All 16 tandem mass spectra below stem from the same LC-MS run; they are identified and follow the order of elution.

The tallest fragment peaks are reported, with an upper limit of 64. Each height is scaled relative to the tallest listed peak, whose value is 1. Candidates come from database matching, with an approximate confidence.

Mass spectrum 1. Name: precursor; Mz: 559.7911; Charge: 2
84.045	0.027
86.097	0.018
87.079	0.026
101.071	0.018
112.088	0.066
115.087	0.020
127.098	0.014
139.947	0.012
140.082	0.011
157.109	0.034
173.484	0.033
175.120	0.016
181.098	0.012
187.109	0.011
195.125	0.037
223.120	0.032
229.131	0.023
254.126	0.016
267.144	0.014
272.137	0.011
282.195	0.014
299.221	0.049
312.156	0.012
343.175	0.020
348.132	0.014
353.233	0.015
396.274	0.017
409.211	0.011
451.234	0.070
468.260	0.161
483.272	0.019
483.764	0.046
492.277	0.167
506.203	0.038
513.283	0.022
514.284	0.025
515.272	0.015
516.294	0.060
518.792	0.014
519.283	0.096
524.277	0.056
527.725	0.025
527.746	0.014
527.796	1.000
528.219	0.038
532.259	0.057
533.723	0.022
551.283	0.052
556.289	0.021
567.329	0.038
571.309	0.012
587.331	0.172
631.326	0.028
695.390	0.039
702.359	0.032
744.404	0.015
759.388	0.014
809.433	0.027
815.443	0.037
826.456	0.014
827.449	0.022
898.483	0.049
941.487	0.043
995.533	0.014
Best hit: RM[Oxidation]IDVQNRA (prob. 90%)
Peak annotations: 84.045 [imm. Q-17], 86.097 [imm. L/I], 101.071 [imm. Q], 112.088 [imm. R-17], 229.131 [y2-17], 343.175 [y3-17], 353.233 [b3-64], 468.260 [b4-64], 515.272 [b8^2], 527.796 [prec-64^2], 532.259 [b4], 551.283 [prec-17^2], 567.329 [b5-64], 587.331 [y5], 631.326 [b5], 695.390 [b6-64], 702.359 [y6], 759.388 [b6], 809.433 [b7-64], 815.443 [y7], 898.483 [y8-64]

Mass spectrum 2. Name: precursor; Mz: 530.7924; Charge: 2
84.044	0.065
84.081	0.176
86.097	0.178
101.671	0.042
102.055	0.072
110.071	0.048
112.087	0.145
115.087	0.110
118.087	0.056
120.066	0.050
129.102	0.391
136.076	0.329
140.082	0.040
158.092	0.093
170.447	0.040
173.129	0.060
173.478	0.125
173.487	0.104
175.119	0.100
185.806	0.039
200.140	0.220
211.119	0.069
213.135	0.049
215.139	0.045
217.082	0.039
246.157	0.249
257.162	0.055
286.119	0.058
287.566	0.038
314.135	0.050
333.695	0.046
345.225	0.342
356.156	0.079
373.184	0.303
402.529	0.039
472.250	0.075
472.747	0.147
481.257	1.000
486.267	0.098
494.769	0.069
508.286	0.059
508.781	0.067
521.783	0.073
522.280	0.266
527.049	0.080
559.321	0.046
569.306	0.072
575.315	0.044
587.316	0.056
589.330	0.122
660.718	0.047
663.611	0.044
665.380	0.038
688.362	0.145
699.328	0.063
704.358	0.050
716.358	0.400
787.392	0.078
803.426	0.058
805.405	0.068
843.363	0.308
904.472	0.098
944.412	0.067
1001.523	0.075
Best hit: RTDLTEARV (prob. 99%)
Peak annotations: 84.044 [imm. E-18], 86.097 [imm. L/I], 102.055 [imm. E], 112.087 [imm. R-17], 118.087 [y1], 257.162 [y2-17], 345.225 [y3], 356.156 [b3-17], 373.184 [b3], 472.250 [b8^2], 486.267 [b4], 521.783 [prec-18^2], 522.280 [prec-17^2], 559.321 [a5], 569.306 [b5-18], 575.315 [y5], 587.316 [b5], 688.362 [a6], 699.328 [b6-17], 716.358 [b6], 787.392 [b7], 803.426 [y7], 904.472 [y8]

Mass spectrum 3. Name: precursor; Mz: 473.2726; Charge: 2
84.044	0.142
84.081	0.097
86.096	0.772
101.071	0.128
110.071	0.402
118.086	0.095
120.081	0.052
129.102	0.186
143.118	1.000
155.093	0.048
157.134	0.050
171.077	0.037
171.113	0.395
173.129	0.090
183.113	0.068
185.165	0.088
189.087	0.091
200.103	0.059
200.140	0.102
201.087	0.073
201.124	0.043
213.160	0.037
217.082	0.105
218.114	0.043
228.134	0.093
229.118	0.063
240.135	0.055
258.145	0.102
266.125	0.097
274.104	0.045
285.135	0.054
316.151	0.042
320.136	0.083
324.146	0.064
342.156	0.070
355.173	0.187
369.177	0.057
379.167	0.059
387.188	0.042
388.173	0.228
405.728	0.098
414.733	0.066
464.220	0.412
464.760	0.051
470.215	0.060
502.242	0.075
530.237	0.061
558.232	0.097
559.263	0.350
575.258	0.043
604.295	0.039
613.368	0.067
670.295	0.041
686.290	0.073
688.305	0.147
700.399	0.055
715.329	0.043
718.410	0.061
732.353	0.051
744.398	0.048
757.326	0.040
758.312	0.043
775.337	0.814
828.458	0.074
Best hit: NLKASVSQV (prob. 90%)
Peak annotations: 84.044 [imm. Q-17], 84.081 [imm. K-17], 86.096 [imm. L/I], 101.071 [imm. Q], 118.086 [y1], 200.140 [a2], 228.134 [b2], 229.118 [y2-17], 316.151 [y3-17], 405.728 [b8-18^2], 414.733 [b8^2], 464.760 [prec-17^2], 613.368 [b6], 700.399 [b7], 718.410 [y7], 828.458 [b8]
Likely co-fragmented peptide: GLSEGFHQA/2 at m/z 473.23, with 171.113 [b2], 218.114 [y2], 258.145 [b3], 355.173 [y3], 387.188 [b4], 502.242 [y4], 559.263 [y5], 688.305 [y6], 775.337 [y7]

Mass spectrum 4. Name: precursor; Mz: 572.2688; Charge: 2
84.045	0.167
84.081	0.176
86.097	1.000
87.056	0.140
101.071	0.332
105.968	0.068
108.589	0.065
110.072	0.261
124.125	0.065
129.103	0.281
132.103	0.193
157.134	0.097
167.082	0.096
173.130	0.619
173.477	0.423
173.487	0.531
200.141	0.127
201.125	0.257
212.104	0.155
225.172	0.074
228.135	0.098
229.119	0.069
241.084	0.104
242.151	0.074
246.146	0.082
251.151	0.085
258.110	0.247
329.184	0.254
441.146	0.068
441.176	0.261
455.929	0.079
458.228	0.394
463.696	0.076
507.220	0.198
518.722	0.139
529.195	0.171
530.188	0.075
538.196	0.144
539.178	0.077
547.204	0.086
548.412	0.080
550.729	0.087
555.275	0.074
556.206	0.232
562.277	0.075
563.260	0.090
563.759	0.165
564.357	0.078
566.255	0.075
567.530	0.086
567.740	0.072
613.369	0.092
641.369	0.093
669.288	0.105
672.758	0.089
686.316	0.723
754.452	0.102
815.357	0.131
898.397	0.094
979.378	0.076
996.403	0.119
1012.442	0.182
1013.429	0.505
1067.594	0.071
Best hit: SLQEPNNDNL (prob. 99%)
Peak annotations: 84.045 [imm. E-18], 86.097 [imm. L/I], 87.056 [imm. N], 101.071 [imm. Q], 132.103 [y1], 173.130 [a2], 201.125 [b2], 228.135 [y2-18], 229.119 [y2-17], 246.146 [y2], 329.184 [b3], 441.176 [internal PNND], 458.228 [b4], 563.759 [prec-17^2], 669.288 [y6-17], 686.316 [y6], 815.357 [y7], 898.397 [b8], 1012.442 [b9]

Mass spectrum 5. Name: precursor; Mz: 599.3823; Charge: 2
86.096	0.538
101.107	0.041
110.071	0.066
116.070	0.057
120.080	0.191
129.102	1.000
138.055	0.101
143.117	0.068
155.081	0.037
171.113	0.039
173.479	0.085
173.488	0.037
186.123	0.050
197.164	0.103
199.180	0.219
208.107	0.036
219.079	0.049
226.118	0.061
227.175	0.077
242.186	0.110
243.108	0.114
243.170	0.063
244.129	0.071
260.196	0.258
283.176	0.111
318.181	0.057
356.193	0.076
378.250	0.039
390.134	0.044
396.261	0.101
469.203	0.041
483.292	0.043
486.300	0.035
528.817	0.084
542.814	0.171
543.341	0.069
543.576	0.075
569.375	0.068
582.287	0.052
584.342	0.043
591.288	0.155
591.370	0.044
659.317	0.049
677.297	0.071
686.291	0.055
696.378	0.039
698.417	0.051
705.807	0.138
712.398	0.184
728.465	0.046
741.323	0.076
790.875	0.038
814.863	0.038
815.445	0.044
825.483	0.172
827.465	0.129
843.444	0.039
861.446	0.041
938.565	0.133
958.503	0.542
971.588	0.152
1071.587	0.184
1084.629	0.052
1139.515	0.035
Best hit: ILDKNQIIKL (prob. 99%)
Peak annotations: 86.096 [imm. L/I], 101.107 [imm. K], 199.180 [a2], 227.175 [b2], 242.186 [y2-18], 243.170 [y2-17], 260.196 [y2], 356.193 [internal NQI], 486.300 [y8^2], 584.342 [b5], 712.398 [b6], 728.465 [y6], 825.483 [b7], 938.565 [b8], 971.588 [y8]

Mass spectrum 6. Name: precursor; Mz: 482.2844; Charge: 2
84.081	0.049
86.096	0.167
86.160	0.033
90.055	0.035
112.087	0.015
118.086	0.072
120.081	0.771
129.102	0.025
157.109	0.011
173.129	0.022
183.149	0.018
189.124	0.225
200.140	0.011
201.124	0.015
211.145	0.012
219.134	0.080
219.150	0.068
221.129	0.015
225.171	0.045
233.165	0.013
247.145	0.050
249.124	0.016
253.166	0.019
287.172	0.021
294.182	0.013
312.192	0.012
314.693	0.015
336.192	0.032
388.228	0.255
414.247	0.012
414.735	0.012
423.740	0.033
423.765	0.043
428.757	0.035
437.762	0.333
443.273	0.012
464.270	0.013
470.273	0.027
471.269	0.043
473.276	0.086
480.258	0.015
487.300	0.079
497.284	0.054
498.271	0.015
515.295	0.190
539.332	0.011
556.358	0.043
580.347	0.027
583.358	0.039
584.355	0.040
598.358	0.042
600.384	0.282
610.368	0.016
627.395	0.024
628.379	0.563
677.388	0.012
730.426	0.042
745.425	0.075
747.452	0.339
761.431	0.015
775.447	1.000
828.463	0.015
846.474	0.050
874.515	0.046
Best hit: RLGSTIFVA (prob. 99%)
Peak annotations: 86.096 [imm. L/I], 90.055 [y1], 112.087 [imm. R-17], 120.081 [imm. F], 189.124 [y2], 219.150 [internal FV-28], 247.145 [internal FV], 253.166 [b2-17], 314.693 [b6^2], 336.192 [y3], 388.228 [b7^2], 414.247 [b4], 428.757 [b8-18^2], 437.762 [b8^2], 473.276 [prec-18^2], 487.300 [a5], 497.284 [b5-18], 498.271 [b5-17], 515.295 [b5], 600.384 [a6], 610.368 [b6-18], 628.379 [b6], 747.452 [a7], 775.447 [b7], 874.515 [b8]
Likely co-fragmented peptide: KASPLTFTV/2 at m/z 482.28, with 118.086 [y1], 200.140 [b2], 219.134 [y2], 287.172 [b3], 598.358 [b6], 677.388 [y6], 745.425 [b7], 846.474 [b8]

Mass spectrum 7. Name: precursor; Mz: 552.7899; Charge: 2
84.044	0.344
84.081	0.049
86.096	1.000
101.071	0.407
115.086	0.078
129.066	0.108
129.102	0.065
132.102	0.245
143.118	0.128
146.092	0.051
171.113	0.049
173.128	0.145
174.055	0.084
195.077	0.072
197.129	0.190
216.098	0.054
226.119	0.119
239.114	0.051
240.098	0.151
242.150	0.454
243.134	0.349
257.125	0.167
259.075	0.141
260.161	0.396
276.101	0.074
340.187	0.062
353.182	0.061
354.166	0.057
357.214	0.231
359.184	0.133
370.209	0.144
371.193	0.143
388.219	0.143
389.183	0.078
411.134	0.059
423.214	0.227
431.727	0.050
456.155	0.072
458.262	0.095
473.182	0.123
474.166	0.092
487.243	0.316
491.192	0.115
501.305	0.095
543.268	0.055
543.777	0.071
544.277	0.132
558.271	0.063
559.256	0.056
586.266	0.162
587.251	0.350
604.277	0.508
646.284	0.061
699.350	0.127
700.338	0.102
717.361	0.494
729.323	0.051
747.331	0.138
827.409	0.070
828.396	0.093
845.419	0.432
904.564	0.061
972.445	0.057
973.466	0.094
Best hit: QM[Oxidation]TNILQQI (prob. 99%)
Peak annotations: 84.044 [imm. Q-17], 86.096 [imm. L/I], 101.071 [a1], 132.102 [y1], 216.098 [internal TN], 242.150 [y2-18], 243.134 [y2-17], 257.125 [internal QQ], 259.075 [b2-17], 260.161 [y2], 276.101 [b2], 370.209 [y3-18], 371.193 [y3-17], 388.219 [y3], 473.182 [b4-18], 474.166 [b4-17], 491.192 [b4], 501.305 [y4], 544.277 [prec-17^2], 586.266 [b5-18], 587.251 [b5-17], 604.277 [b5], 699.350 [b6-18], 700.338 [b6-17], 717.361 [b6], 827.409 [b7-18], 828.396 [b7-17], 845.419 [b7]

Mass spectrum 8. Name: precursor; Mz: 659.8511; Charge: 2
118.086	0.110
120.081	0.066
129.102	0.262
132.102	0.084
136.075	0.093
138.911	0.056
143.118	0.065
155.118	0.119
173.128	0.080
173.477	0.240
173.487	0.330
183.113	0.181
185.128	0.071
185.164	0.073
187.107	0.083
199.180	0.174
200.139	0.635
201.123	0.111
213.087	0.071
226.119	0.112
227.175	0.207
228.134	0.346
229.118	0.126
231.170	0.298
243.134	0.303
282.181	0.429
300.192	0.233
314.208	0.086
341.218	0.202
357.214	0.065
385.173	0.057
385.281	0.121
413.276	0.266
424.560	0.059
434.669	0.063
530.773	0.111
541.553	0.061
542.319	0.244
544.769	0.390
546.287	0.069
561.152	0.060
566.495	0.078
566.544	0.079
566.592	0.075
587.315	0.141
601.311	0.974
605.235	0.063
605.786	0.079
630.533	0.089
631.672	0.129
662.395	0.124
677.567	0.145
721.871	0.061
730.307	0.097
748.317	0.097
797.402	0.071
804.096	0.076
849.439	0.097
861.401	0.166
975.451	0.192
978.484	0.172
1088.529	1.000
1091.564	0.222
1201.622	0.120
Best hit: NLLEM[Oxidation]DDKILV (prob. 98%)
Peak annotations: 118.086 [y1], 199.180 [internal LL-28], 200.139 [a2], 227.175 [internal LL], 228.134 [b2], 231.170 [y2], 243.134 [internal LE], 341.218 [b3], 357.214 [internal DKI], 544.769 [b9^2], 546.287 [y9^2], 601.311 [b10^2], 849.439 [y7], 975.451 [b8], 978.484 [y8], 1088.529 [b9], 1091.564 [y9], 1201.622 [b10]

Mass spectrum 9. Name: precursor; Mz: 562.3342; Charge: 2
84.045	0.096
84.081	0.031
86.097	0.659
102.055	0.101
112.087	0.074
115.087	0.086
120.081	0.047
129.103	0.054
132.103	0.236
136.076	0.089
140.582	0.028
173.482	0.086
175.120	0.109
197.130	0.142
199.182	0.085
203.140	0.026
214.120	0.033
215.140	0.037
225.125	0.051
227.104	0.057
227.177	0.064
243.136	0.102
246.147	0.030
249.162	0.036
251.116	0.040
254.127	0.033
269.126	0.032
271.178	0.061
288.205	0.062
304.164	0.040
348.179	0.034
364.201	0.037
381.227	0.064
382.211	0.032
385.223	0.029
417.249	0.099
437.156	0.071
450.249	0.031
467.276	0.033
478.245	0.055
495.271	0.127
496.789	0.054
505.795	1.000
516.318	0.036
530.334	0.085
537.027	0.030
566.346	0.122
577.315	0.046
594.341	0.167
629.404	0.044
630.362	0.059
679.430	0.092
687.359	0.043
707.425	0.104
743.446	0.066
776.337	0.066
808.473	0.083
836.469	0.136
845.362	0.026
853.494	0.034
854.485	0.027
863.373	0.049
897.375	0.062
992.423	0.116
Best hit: [Gln->pyro-Glu]-QLRNVIERL (prob. 99%)
Peak annotations: 84.045 [a1], 86.097 [imm. L/I], 102.055 [imm. E], 112.087 [imm. R-17], 132.103 [y1], 197.130 [a2], 214.120 [internal NV], 215.140 [internal IE-28], 225.125 [b2], 243.136 [internal IE], 271.178 [y2-17], 288.205 [y2], 364.201 [b3-17], 381.227 [b3], 417.249 [y3], 467.276 [a4], 478.245 [b4-17], 495.271 [b4], 496.789 [b8^2], 530.334 [y4], 566.346 [a5], 577.315 [b5-17], 594.341 [b5], 629.404 [y5], 679.430 [a6], 707.425 [b6], 743.446 [y6], 808.473 [a7], 836.469 [b7]

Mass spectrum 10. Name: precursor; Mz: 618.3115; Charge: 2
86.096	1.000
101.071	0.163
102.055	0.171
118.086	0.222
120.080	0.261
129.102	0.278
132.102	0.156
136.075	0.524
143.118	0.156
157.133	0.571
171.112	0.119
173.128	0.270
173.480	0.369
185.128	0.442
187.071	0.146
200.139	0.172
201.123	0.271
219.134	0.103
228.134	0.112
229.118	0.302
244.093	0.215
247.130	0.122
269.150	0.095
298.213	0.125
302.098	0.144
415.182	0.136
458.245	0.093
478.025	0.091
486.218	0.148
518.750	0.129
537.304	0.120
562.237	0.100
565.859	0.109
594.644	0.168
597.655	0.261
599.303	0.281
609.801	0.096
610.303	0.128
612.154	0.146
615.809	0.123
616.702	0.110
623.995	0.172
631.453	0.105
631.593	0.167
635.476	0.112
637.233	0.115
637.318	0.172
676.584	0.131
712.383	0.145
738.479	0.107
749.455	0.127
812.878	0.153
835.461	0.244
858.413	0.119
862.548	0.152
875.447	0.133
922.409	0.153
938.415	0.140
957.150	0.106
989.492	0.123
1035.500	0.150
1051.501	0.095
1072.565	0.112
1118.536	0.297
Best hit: AIIDGELYNEV (prob. 99%)
Peak annotations: 86.096 [imm. L/I], 102.055 [imm. E], 118.086 [y1], 136.075 [imm. Y], 157.133 [a2], 185.128 [b2], 229.118 [y2-18], 247.130 [y2], 298.213 [b3], 302.098 [internal DGE], 415.182 [internal IDGE], 599.303 [b6], 609.801 [prec-17^2], 610.303 [prec-17^2 13C], 637.318 [y5], 712.383 [b7], 875.447 [b8], 938.415 [y8], 989.492 [b9], 1051.501 [y9], 1118.536 [b10]

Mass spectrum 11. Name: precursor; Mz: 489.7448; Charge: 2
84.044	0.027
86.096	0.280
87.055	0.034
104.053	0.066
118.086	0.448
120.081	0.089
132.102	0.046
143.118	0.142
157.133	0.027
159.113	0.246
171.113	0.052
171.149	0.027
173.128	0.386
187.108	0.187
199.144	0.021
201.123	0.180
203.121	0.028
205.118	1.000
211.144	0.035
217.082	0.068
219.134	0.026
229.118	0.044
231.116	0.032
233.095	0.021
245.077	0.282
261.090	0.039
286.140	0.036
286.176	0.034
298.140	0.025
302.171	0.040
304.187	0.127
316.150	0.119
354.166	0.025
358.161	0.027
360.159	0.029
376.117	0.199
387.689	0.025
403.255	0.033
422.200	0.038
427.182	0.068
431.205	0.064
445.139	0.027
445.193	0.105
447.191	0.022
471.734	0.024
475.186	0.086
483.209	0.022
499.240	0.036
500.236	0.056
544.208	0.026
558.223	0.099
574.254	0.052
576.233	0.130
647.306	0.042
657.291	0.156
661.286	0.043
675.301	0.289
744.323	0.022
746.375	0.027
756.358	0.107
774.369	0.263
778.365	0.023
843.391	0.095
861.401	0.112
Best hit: SLDEMVVSV (prob. 99%)
Peak annotations: 84.044 [imm. E-18], 86.096 [imm. L/I], 104.053 [imm. M], 118.086 [y1], 171.149 [internal VV-28], 173.128 [a2], 187.108 [y2-18], 199.144 [internal VV], 201.123 [b2], 203.121 [internal MV-28], 205.118 [y2], 217.082 [internal DE-28], 229.118 [internal LD], 231.116 [internal MV], 233.095 [internal EM-28], 245.077 [internal DE], 261.090 [internal EM], 286.176 [y3-18], 298.140 [b3-18], 304.187 [y3], 316.150 [b3], 358.161 [internal LDE], 360.159 [internal EMV], 376.117 [internal DEM], 403.255 [y4], 427.182 [b4-18], 445.193 [b4], 475.186 [internal DEMV], 558.223 [b5-18], 576.233 [b5], 647.306 [a6], 657.291 [b6-18], 675.301 [b6], 746.375 [a7], 756.358 [b7-18], 774.369 [b7], 778.365 [y7], 843.391 [b8-18], 861.401 [b8]

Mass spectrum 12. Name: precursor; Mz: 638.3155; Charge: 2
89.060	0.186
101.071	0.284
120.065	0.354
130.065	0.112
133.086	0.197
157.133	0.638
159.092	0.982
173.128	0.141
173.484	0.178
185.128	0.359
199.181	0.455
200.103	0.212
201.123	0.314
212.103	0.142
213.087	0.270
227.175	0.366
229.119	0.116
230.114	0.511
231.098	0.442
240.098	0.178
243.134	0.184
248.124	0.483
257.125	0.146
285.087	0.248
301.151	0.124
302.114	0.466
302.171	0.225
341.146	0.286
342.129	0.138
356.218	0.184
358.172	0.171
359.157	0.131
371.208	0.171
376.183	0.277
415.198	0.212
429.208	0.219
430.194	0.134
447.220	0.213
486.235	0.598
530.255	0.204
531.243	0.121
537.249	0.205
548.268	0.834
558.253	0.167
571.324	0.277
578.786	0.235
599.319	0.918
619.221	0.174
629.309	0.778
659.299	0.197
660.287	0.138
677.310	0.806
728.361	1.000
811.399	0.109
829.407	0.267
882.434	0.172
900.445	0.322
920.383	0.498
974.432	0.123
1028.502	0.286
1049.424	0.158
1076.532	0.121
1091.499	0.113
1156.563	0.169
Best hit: ALWDIETAQQT (prob. 99%)
Peak annotations: 101.071 [imm. Q], 120.065 [y1], 157.133 [a2], 159.092 [imm. W], 185.128 [b2], 200.103 [internal AQ], 201.123 [internal DI-28], 229.119 [internal DI], 230.114 [y2-18], 231.098 [y2-17], 243.134 [internal IE], 248.124 [y2], 257.125 [internal QQ], 301.151 [internal TAQ], 302.114 [internal WD], 358.172 [y3-18], 359.157 [y3-17], 371.208 [b3], 376.183 [y3], 415.198 [internal LWD], 429.208 [y4-18], 430.194 [y4-17], 447.220 [y4], 486.235 [b4], 530.255 [y5-18], 531.243 [y5-17], 548.268 [y5], 571.324 [a5], 599.319 [b5], 629.309 [prec-18^2], 659.299 [y6-18], 660.287 [y6-17], 677.310 [y6], 728.361 [b6], 811.399 [b7-18], 829.407 [b7], 882.434 [b8-18], 900.445 [b8], 1028.502 [b9], 1091.499 [y9], 1156.563 [b10]

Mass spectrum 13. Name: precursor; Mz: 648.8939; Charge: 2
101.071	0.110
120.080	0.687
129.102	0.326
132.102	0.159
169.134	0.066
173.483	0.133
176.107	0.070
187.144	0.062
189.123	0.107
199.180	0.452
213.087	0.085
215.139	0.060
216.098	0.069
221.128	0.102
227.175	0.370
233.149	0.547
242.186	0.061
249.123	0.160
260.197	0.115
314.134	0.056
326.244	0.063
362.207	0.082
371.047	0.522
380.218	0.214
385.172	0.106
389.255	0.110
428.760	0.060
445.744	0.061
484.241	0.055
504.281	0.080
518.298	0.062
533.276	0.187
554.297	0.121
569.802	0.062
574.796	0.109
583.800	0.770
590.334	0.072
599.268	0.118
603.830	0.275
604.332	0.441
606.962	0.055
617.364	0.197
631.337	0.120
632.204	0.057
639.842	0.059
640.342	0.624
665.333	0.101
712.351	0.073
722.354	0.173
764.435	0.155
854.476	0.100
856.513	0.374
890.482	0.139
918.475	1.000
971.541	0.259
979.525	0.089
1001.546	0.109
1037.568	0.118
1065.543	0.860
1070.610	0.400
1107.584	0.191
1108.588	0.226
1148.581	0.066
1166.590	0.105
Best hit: LLVDPDTAVLKL (prob. 90%)
Peak annotations: 132.102 [y1], 199.180 [a2], 227.175 [b2], 260.197 [y2], 326.244 [b3], 428.760 [y8^2], 856.513 [y8], 971.541 [y9], 1070.610 [y10]
Likely co-fragmented peptide: KIFEM[Oxidation]GPVFTL/2 at m/z 649.35, with 233.149 [y2], 242.186 [b2], 380.218 [y3], 389.255 [b3], 518.298 [b4], 665.333 [b5], 722.354 [b6], 918.475 [b8], 1065.543 [b9], 1166.590 [b10]

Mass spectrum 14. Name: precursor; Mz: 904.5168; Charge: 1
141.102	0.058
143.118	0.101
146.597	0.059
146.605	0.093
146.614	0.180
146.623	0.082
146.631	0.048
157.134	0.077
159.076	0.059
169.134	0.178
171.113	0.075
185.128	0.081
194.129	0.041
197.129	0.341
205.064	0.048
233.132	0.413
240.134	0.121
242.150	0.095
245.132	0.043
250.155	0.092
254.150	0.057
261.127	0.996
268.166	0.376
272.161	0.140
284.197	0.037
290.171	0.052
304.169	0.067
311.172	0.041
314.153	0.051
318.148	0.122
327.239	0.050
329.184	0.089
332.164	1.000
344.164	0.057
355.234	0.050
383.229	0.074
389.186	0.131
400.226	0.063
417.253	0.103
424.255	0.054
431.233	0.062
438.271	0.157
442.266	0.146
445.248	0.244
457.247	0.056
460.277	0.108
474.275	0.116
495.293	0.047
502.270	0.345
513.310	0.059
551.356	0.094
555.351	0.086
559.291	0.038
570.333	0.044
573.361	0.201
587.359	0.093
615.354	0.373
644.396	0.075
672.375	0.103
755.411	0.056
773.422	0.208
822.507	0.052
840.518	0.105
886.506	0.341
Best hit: M[Oxidation]LAIGIGTL (prob. 99%)
Peak annotations: 143.118 [internal IG-28], 157.134 [internal LA-28], 159.076 [internal GT], 171.113 [internal IG], 185.128 [internal LA], 197.129 [b2-64], 233.132 [a2], 242.150 [internal AIG], 261.127 [b2], 268.166 [b3-64], 272.161 [y3-18], 284.197 [internal IGI], 290.171 [y3], 304.169 [a3], 329.184 [internal GIGT], 332.164 [b3], 355.234 [internal LAIG], 417.253 [a4], 438.271 [b5-64], 442.266 [y5-18], 445.248 [b4], 460.277 [y5], 474.275 [a5], 502.270 [b5], 551.356 [b6-64], 555.351 [y6-18], 573.361 [y6], 587.359 [a6], 615.354 [b6], 644.396 [y7], 672.375 [b7], 755.411 [b8-18], 773.422 [b8], 840.518 [prec-64], 886.506 [prec-18]

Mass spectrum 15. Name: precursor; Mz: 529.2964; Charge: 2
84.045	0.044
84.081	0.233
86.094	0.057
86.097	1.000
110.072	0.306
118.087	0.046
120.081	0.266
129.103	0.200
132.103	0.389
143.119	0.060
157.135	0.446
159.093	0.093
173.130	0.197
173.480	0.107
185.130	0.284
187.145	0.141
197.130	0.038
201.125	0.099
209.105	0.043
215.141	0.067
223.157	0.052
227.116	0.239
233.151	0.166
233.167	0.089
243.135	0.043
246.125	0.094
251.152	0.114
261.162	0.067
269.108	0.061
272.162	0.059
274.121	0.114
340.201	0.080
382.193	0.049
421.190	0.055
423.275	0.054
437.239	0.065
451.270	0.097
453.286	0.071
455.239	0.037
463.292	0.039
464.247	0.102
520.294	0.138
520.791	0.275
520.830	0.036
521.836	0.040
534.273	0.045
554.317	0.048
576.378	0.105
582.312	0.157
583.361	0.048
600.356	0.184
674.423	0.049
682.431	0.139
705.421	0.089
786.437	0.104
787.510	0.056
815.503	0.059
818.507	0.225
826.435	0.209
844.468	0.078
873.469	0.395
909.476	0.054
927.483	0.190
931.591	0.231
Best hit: ALSWFILHA (prob. 99%)
Peak annotations: 86.097 [imm. L/I], 110.072 [imm. H], 120.081 [imm. F], 157.135 [a2], 159.093 [imm. W], 185.130 [b2], 209.105 [y2-18], 223.157 [internal LH-28], 227.116 [y2], 233.167 [internal FI-28], 246.125 [internal SW-28], 251.152 [internal LH], 261.162 [internal FI], 272.162 [b3], 274.121 [internal SW], 340.201 [y3], 421.190 [internal SWF], 437.239 [y7^2], 453.286 [y4], 520.294 [prec-18^2], 520.791 [prec-17^2], 534.273 [internal LSWF], 600.356 [y5], 786.437 [y6], 873.469 [y7]
Likely co-fragmented peptide: SLLHMPFTI/2 at m/z 529.79, with 132.103 [y1], 201.125 [b2], 233.151 [y2], 451.270 [b4], 582.312 [b5], 826.435 [b7], 927.483 [b8]

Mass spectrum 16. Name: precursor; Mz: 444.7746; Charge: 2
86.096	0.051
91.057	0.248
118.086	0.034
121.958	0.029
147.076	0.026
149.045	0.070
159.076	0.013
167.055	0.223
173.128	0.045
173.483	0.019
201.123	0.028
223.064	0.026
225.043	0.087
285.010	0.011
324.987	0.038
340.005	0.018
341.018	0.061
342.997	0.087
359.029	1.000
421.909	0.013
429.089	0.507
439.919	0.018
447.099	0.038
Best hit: SLLSLVSAV (prob. 90%)
Peak annotations: 86.096 [imm. L/I], 118.086 [y1], 173.128 [a2], 201.123 [b2]

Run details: The sample was prepared from Homo sapiens. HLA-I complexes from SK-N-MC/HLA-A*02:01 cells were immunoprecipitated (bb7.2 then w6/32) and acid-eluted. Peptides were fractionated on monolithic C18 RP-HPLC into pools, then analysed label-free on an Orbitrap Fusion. The workflow contained no protease digestion step. Spectra were acquired by HCD fragmentation; the instrument was Orbitrap Fusion.